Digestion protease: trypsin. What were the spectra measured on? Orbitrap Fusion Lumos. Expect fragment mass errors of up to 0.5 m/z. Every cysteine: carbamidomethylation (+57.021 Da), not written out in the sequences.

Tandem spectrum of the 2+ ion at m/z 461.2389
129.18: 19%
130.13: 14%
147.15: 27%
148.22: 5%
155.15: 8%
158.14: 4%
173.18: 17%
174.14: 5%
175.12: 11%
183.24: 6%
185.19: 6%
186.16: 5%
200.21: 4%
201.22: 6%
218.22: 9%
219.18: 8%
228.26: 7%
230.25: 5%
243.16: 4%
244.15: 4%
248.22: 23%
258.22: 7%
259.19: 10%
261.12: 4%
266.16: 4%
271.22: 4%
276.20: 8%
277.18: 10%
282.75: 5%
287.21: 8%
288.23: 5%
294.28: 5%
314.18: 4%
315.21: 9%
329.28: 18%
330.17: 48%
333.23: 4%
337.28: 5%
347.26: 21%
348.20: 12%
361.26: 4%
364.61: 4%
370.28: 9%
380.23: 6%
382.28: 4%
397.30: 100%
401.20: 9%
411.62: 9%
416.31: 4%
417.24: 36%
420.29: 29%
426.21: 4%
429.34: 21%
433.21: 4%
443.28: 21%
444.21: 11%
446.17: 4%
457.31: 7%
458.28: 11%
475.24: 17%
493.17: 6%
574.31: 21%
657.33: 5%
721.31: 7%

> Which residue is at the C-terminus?
K, that is, lysine.

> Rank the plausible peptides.
EAM[Oxidation]VQVTK [almost certain]

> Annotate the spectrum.
mz,ion
330.17,b3-H2O
147.15,y1
248.22,y2
347.26,y3
574.31,y5
129.18,y1-H2O
329.28,y3-H2O
173.18,a2
475.24,y4
458.28,y4-NH3
457.31,y4-H2O
201.22,b2
230.25,y2-H2O
657.33,b6-NH3
361.26,y6²⁺

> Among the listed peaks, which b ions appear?
b2.

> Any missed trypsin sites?
None were missed.

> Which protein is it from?
Uncharacterized protein (SPN3US_0031, G5DEC4), residues 439 to 446.